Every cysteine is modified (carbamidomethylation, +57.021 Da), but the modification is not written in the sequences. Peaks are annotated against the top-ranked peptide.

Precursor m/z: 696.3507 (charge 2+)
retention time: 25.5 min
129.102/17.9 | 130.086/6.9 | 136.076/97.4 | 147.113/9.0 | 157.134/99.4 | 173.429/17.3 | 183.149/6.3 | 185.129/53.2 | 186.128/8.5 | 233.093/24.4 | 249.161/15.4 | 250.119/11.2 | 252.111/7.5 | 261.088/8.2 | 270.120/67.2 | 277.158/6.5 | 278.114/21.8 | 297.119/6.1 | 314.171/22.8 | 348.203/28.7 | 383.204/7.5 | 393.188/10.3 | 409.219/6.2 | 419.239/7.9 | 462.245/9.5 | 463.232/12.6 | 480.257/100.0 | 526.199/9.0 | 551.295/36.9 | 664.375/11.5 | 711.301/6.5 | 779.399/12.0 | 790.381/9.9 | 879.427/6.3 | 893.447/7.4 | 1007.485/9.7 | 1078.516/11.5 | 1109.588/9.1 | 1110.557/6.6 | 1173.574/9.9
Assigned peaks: 270.12 (y2) | 383.20 (y3) | 480.26 (y4) | 551.30 (y5) | 664.38 (y6) | 779.40 (y7) | 893.45 (y8) | 1007.49 (y9) | 1078.52 (y10) | 185.13 (b2) | 314.17 (b3) | 252.11 (y2-H2O) | 462.25 (y4-H2O) | 463.23 (y4-NH3) | 711.30 (b7-NH3) | 157.13 (a2) | 348.20 (int. PLH) | 419.24 (int. APLH)
Sequence: AIEANNDLAPLHN
Estimated probability: 0.99
Elemental formula: C59H94N18O21 | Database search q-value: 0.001 | Protein: Acetate kinase (ackA, Q8RED7) | Taxon: Fusobacterium nucleatum | Neutral mass: 1390.687 Da | Specificity: one end was not made by the enzyme | Stretches of unproven order: A1-I2, H12-N13

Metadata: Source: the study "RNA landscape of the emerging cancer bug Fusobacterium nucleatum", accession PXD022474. Sampled organism(s): Fusobacterium nucleatum subsp. nucleatum ATCC 23726. Recorded for this sample: strain: ATCC 23726. Protein cleavage by trypsin. Acquisition details: instrument Orbitrap Fusion, fragmentation HCD.